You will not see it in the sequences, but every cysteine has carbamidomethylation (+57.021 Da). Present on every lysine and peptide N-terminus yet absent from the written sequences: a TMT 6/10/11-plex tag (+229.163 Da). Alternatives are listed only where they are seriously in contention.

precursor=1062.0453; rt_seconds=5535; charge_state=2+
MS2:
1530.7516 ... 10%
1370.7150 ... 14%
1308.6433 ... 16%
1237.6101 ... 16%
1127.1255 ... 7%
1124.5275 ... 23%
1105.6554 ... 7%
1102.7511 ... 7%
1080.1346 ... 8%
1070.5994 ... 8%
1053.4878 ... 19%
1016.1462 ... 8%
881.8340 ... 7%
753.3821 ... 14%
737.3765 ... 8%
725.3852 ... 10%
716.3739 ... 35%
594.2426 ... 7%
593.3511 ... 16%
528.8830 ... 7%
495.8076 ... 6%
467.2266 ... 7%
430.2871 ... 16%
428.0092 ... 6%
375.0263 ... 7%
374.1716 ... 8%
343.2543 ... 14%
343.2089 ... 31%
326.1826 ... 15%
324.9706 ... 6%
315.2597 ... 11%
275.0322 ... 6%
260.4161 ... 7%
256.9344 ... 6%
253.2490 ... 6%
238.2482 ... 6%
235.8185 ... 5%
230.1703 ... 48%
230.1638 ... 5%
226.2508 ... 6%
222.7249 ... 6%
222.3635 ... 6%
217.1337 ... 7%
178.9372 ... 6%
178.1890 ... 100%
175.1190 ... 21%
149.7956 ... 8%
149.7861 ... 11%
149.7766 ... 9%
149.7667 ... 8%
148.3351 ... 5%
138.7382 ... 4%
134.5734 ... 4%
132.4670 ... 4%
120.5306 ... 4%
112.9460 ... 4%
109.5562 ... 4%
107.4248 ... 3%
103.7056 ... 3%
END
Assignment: LSYCGGGEALAVPFEPAR (99%)
Modified residues: only the fixed ones | Chemical formula: C92[13C]4H148N23[15N]O28S | Share of listed intensity explained: 50% | Species: Homo sapiens | Neutral mass: 2122.076 Da | Residues the ladder does not order: G5-E8, P13-E15, P16-A17
Identified fragments:
| m/z | ion |
|---|---|
| 175.12 | y1+ |
| 343.21 | y3+ |
| 716.37 | y6+ |
| 1070.60 | y10+ |
| 1370.72 | y14+ |
| 1530.75 | y15+ |
| 343.25 | b1+ |
| 430.29 | b2+ |
| 593.35 | b3+ |
| 753.38 | b4+ |
| 1053.49 | b8+ |
| 1124.53 | b9+ |
| 1237.61 | b10+ |
| 1308.64 | b11+ |
| 326.18 | y3-NH3+ |
| 315.26 | a1+ |
| 725.39 | a4+ |
| 374.17 | int PFE |
| 230.17 | intact tag |

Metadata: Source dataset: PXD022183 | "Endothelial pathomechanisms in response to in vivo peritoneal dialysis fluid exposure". This one is from Homo sapiens. The enzyme used for digestion was trypsin. Fragmentation: HCD; instrument: Q Exactive.